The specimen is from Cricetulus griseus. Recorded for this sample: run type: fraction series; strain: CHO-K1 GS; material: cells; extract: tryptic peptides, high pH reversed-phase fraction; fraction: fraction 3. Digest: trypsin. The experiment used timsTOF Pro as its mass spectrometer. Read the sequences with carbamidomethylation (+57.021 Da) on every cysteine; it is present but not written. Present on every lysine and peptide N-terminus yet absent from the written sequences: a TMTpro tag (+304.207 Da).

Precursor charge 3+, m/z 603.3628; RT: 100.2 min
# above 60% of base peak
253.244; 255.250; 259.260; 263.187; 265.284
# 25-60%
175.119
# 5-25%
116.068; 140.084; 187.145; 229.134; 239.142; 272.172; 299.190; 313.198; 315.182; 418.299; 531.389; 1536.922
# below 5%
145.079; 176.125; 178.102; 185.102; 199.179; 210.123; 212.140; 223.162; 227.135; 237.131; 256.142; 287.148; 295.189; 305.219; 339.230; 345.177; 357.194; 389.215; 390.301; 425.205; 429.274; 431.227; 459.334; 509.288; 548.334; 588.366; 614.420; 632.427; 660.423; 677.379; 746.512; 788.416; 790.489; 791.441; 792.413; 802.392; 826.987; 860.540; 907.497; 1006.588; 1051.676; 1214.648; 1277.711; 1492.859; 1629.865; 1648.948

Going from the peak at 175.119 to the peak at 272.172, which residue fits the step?
Observed 97.053, residue mass 97.053, matched to proline (P).

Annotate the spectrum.
175.119 -> y1, 272.172 -> y2, 1277.711 -> y8, 418.299 -> b1, 531.389 -> b2, 632.427 -> b3, 860.540 -> b5, 1536.922 -> b8, 614.420 -> b3-H2O, 390.301 -> a1

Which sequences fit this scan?
LLTLDEKDPR
Est. probability: 99%